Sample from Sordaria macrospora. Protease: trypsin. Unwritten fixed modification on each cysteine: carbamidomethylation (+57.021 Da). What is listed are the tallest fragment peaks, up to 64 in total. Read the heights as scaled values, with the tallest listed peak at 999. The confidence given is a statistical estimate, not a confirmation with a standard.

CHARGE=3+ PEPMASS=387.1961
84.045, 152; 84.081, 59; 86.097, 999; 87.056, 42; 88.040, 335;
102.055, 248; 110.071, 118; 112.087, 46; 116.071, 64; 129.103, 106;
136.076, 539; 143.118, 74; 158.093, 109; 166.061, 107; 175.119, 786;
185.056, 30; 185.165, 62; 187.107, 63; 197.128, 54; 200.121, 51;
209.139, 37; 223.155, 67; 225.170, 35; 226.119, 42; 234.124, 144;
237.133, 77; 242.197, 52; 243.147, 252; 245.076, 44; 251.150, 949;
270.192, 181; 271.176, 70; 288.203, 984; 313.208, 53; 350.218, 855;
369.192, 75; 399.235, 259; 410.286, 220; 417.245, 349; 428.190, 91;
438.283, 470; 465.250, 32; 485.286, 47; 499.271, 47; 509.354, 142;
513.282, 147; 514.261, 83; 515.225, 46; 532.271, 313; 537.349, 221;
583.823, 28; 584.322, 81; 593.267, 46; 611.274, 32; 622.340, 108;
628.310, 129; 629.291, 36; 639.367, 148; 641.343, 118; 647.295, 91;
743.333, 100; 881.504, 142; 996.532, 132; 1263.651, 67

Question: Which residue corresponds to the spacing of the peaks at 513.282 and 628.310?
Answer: Here the gap is 115.028, a match for aspartate (D) with its residue mass of 115.027.

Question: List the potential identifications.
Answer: LHVYDDELR 99%

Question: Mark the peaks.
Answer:
  84.045 imm. E-H2O
  86.097 imm. L/I
  88.040 imm. D
  102.055 imm. E
  110.071 imm. H
  112.087 imm. R-NH3
  136.076 imm. Y
  158.093 y1-NH3
  175.119 y1
  200.121 y3-H2O++
  209.139 HV-CO internal
  223.155 a2
  237.133 HV internal
  245.076 DE internal
  251.150 b2
  270.192 y2-H2O
  271.176 y2-NH3
  288.203 y2
  350.218 b3
  399.235 y3-H2O
  417.245 y3
  485.286 a4
  513.282 b4
  514.261 y4-H2O
  515.225 HVYD internal
  532.271 y4
  628.310 b5
  629.291 y5-H2O
  647.295 y5
  743.333 b6

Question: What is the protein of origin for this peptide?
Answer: Structural maintenance of chromosomes protein (SMACR_00874, A0A8S9A6S5), residues 884 to 892.

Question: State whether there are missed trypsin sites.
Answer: Zero missed sites.